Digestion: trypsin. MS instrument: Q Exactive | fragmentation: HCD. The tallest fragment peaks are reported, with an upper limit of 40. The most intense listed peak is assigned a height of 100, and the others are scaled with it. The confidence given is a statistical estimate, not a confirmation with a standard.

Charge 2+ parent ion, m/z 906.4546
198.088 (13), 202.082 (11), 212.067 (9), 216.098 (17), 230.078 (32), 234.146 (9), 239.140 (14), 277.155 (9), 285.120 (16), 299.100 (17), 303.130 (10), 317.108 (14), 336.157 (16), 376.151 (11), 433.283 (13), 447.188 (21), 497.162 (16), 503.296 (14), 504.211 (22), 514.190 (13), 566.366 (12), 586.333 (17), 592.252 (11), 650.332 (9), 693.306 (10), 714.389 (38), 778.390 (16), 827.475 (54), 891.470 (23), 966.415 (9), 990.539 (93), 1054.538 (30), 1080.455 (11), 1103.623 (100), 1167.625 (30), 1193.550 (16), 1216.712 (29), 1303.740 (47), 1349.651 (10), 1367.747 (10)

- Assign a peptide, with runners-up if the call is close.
  DNSQSILYLQM[Oxidation]NTLR [high, 99%]

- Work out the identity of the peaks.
  202.082	a2
212.067	b2-H2O
230.078	b2
285.120	internal SQS-H2O
299.100	b3-H2O
303.130	internal SQS
317.108	b3
503.296	y4
514.190	b5-H2O
586.333	y5-CH4SO
650.332	y5
714.389	y6-CH4SO
778.390	y6
827.475	y7-CH4SO
891.470	y7
990.539	y8-CH4SO
1054.538	y8
1103.623	y9-CH4SO
1167.625	y9
1216.712	y10-CH4SO
1303.740	y11-CH4SO
1367.747	y11

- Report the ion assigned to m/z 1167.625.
  m/z 1167.625 corresponds to y9, i.e. the last 9 residues (LYLQMNTLR), charge 1+.

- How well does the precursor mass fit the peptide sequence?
  The theoretical value, m/z 906.4515, yields a relative error of +3.5 ppm.